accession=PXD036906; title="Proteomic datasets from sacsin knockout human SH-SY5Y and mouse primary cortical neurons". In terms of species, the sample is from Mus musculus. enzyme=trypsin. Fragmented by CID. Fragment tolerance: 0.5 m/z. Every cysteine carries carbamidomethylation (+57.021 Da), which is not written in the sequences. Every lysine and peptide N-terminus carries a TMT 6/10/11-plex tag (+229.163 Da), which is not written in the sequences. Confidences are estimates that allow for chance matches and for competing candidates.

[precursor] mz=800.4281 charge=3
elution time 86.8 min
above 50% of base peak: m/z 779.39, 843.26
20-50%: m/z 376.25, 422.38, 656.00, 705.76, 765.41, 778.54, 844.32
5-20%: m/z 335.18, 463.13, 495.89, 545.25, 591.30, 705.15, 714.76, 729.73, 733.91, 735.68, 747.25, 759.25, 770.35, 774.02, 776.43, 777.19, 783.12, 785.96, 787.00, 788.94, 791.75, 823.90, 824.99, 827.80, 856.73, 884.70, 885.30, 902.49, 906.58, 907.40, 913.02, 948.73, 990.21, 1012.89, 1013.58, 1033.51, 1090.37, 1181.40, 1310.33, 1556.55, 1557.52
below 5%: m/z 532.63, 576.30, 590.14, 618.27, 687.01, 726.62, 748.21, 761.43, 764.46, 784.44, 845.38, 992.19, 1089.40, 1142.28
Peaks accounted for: none made
Potential peptides: unassigned
Neutral mass: 2398.262 Da